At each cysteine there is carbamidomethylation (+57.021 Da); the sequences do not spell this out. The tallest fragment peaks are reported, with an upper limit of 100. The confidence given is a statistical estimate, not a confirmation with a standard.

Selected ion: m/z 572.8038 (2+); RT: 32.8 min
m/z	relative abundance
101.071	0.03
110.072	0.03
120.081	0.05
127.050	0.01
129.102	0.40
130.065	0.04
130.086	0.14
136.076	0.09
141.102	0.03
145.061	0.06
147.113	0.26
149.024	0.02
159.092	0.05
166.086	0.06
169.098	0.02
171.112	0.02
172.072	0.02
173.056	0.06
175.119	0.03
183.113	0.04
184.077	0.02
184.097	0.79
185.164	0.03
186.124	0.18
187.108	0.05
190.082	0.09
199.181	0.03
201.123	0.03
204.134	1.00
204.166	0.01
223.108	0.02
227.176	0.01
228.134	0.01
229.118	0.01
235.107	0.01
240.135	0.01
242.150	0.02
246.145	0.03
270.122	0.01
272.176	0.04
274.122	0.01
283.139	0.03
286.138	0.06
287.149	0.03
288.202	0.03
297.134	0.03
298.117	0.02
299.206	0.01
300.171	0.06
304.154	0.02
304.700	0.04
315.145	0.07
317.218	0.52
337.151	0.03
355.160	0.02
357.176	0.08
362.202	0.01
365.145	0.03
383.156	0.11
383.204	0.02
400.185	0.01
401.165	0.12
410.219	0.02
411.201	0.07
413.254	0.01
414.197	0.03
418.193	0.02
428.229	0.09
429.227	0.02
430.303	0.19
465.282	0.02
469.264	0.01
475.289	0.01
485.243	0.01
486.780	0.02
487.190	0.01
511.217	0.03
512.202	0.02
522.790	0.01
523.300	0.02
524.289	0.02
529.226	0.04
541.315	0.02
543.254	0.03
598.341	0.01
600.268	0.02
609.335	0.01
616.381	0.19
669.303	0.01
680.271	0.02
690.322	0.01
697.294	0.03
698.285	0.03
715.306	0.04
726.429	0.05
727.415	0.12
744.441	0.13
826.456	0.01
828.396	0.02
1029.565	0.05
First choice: K(succ)GGADWLGLK (90%) / K(succ)GGADWLLGK (5%)
The order of two neighbouring residues is in doubt.
Modifications: succinylation on K1
Chemical formula: C52H81N13O16
Matched intensity: 31%
Backbone bonds with an ion: 6 of 9
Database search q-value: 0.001
Source protein: Fas-binding factor 1 (Fbf1, A2A870)
Protein positions: 377-386
Protein's organism: Mus musculus
Measured neutral mass: 1143.593 Da
Ion assignments (best match):
y1-H2O: 129.102
y1-NH3: 130.086
y1: 147.113
immonium W: 159.092
a1: 201.123
b2: 286.138
y3-H2O: 299.206
y3: 317.218
b4: 414.197
y4: 430.303
b5-H2O: 511.217
b5-NH3: 512.202
b5: 529.226
y5: 616.381
b6-H2O: 697.294
b6-NH3: 698.285
b6: 715.306
b7: 828.396

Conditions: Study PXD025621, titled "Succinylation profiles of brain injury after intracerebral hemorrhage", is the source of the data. Sample origin: Mus musculus. Sample details: strain: C57BL/6; material: brain tissue; treatment: sham (saline injection); time: 3 days after surgery; extract: succinyllysine-enriched peptides. Peptides were generated by digestion with trypsin. Precursors were fragmented using HCD; instrument: Q Exactive HF.